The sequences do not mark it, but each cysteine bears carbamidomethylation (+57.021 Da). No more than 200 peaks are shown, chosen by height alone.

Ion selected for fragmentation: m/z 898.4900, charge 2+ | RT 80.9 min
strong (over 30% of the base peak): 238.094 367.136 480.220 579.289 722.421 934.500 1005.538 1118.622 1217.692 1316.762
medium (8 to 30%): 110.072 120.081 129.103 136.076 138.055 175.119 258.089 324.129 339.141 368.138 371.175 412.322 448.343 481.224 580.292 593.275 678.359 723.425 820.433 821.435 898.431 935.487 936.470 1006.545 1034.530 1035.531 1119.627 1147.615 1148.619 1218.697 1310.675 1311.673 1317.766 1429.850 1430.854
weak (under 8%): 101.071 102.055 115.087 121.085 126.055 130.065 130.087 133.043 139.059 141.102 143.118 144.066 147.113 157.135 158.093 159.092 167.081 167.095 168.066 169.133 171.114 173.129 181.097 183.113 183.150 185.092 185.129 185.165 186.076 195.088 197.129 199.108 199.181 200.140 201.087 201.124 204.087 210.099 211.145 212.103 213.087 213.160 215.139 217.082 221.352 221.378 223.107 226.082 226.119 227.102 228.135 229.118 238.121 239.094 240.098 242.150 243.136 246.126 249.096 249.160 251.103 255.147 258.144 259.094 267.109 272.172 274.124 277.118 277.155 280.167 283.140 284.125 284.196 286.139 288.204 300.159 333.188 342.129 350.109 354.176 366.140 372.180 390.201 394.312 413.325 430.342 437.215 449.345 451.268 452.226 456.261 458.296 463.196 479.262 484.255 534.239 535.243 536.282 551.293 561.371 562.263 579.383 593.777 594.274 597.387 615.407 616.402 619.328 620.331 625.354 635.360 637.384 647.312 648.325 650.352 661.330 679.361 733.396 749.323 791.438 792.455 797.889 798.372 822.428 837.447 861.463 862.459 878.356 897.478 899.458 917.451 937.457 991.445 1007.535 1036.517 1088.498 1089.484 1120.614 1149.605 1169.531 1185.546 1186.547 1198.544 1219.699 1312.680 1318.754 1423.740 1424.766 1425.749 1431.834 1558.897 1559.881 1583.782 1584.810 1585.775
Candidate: [Carbamyl]-GHEIVVLAPDASLYIR - secure
PTMs: carbamylation on the N-terminus
Molecular formula: C81H130N22O24
Protein: UDP-glucuronosyltransferase 1A1 (UGT1A1, P22309)
Neutral mass: 1794.965 Da
Fragment annotation:
102.055 → imm. E
110.072 → imm. H
136.076 → imm. Y
157.135 → int(LA-CO)
158.093 → y1-NH3
173.129 → int(SL-CO)
175.119 → y1
183.113 → int(SL-H2O)
185.092 → int(PD-CO)
185.129 → int(LA)
185.165 → int(IV-CO)
201.124 → int(SL)
210.099 → a2
213.087 → int(PD)
213.160 → int(IV)
215.139 → int(EI-CO)
238.094 → b2
239.094 → b2 iso1
243.136 → int(EI)
249.096 → int(HE-H2O)
249.160 → int(LY-CO)
267.109 → int(HE)
277.155 → int(LY)
284.125 → int(APD)
284.196 → int(VLA)
288.204 → y2
339.141 → a3
367.136 → b3
368.138 → b3 iso1
451.268 → y3
452.226 → a4
479.262 → int(HEIV)
480.220 → b4
481.224 → b4 iso1
551.293 → a5
579.289 → b5
580.292 → b5 iso1
678.359 → b6
679.361 → b6 iso1
722.421 → y6
723.425 → y6 iso1
791.438 → b7
837.447 → y7
934.500 → y8
1005.538 → y9
1006.545 → y9 iso1
1118.622 → y10
1119.627 → y10 iso1
1217.692 → y11
1218.697 → y11 iso1
1219.699 → y11 iso2
1316.762 → y12
1317.766 → y12 iso1
1429.850 → y13
1430.854 → y13 iso1
1558.897 → y14

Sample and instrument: Biological source: Homo sapiens. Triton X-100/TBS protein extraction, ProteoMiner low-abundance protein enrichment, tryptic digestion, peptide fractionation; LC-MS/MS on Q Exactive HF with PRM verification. Sample conditions: material: liver tissue; method: LC-MS/MS, Q Exactive HF. Peptides were produced with trypsin as the protease. Tandem mass spectra were obtained by HCD.